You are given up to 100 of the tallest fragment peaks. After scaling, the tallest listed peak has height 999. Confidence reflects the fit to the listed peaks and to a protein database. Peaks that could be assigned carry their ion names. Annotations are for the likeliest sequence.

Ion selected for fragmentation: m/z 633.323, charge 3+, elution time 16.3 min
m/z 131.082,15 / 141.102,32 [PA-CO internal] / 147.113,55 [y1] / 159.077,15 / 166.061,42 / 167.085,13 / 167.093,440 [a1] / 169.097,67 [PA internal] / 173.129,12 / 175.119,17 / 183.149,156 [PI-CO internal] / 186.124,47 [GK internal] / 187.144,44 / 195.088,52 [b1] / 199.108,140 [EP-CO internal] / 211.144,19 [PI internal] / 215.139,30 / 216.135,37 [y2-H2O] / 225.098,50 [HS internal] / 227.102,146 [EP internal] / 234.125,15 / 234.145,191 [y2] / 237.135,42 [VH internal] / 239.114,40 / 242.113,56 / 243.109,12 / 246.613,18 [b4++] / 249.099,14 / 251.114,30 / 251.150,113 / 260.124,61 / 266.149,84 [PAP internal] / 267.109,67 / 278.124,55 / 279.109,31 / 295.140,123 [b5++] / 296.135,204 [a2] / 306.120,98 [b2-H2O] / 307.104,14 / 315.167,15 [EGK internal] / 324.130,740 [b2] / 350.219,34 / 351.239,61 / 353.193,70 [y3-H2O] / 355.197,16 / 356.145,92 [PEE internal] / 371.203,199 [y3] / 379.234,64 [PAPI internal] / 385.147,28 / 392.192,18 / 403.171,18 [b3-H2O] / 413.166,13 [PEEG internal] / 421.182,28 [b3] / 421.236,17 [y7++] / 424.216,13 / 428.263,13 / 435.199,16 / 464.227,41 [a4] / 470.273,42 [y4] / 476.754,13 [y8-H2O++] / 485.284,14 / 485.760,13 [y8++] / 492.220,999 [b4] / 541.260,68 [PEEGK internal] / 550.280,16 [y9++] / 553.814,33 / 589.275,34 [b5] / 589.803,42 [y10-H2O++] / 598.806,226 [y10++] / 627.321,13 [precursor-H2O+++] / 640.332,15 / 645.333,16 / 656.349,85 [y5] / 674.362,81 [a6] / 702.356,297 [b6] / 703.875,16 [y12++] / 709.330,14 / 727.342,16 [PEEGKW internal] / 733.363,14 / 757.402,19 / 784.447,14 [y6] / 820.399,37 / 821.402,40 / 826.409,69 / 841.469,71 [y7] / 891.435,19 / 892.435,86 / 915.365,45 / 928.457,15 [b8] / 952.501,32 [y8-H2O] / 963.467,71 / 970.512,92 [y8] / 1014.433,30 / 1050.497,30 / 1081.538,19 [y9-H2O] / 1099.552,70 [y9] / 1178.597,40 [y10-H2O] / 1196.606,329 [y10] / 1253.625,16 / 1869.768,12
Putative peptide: [+57.0215]-HEPAPIPEEGKWVHSK
P(correct): 85%
Alternatives: H[+57.0215]EPAPIPEEGKWVHSK (prob. 5%)
Mods: carbamidomethylation on the N-terminus | Molecular formula: C86H128N24O25 | Theoretical neutral mass: 1896.9482 Da | Backbone bonds with an ion: 15 of 15 | Taxon: Roseburia intestinalis

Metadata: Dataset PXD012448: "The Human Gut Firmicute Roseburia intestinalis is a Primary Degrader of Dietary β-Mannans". Sample species: Roseburia intestinalis L1-82. The study asks how the gut Firmicute Roseburia intestinalis degrades dietary β-mannans. Cultures grown on YCFA with glucose or acetylated galactoglucomannan (AcGGM) as sole carbon source were compared by label-free proteomics of gel-fractionated proteins. Experimental condition: strain: L1-82; genome: PRJNA30005; medium: YCFA with 0.5% glucose; time: mid-exponential phase. enzyme=trypsin. The fragmentation method was HCD, and the measurements were made on Q Exactive.